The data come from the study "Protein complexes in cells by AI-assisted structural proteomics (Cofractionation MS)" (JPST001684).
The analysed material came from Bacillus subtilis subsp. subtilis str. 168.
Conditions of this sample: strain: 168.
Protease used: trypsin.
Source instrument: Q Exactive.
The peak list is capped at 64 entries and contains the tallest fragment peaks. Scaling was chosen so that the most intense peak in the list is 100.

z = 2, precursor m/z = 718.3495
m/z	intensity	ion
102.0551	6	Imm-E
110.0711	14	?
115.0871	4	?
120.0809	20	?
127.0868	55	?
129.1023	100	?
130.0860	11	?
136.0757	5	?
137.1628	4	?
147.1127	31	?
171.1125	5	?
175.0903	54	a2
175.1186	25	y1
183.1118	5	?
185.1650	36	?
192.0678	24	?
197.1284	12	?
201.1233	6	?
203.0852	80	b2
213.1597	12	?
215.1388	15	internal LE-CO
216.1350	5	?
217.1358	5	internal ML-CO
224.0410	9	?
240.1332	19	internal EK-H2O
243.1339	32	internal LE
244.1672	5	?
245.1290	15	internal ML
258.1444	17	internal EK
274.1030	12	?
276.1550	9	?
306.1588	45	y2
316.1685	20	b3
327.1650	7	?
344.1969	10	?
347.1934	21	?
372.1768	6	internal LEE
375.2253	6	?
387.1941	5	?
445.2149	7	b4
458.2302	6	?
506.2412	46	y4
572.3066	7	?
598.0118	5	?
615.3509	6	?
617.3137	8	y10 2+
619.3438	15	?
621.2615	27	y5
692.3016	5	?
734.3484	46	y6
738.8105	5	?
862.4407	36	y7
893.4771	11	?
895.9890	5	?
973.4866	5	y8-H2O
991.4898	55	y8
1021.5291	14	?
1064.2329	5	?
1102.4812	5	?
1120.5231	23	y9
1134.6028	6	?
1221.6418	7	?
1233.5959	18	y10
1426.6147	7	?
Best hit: AMLEEKLDAEMR
Confidence: 99%
Theoretical neutral mass: 1434.6847 Da
Error: -0.2 ppm
Matched intensity: 53%
Bond coverage: 9 of 11
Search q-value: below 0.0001
Protein: Peptide chain release factor 1 (prfA, P45872)
Taxon: Bacillus subtilis
Precursor neutral mass: 1434.684 Da
Stretches of unproven order: A1-M2, A9-E10